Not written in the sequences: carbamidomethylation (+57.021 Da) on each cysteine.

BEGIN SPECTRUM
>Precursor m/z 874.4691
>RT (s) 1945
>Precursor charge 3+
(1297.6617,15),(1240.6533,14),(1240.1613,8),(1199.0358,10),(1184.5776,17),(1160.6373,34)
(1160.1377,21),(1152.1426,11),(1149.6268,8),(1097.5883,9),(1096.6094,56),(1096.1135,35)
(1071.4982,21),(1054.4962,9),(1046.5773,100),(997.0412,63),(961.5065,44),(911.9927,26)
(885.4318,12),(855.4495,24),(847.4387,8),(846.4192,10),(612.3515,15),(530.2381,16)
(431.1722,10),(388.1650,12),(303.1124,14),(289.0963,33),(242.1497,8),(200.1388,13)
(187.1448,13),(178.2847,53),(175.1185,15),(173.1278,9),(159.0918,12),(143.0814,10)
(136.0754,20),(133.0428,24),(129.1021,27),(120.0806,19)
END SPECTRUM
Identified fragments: y1 +R (175.1185); y11++ (612.3515); y15++ (855.4495); y16++ +L (911.9927); y18++ +AV (997.0412); y19++ +V (1046.5773); y20++ +V (1096.1135); y21++ +Q (1160.1377); y22++ +C (1240.1613); b2 +AA (143.0814); b3 +C (303.1124); b4 +Q (431.1722); b5 +V (530.2381); internal CQ (289.0963); internal CQV (388.1650); Imm-C(cam) (133.0428); Imm-W (159.0918); y20++ 13C (1096.6094); y21++ 13C (1160.6373); y22++ 13C (1240.6533)
Ranked matches: {"AACQVVAVLLEEDRLAAGPSWIPR": 0.90}
Monoisotopic mass: 2620.3795 Da; Mass error: +2.3 ppm; Matched intensity: 62%; Bonds covered: 9 of 23; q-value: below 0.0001; Organism: Mus musculus; Neutral mass: 2620.385 Da

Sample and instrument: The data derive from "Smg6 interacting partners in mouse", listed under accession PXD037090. The sample analysed here came from Mus musculus. Sample conditions: material: chromatoid body from testis; genotype: Smg6 germ-cell conditional knockout (Ngn3-Cre); extract: DDX4 immunoprecipitation (chromatoid body isolation). The peptides come from proteins digested with trypsin. Spectra were recorded on LTQ Orbitrap Elite using HCD fragmentation.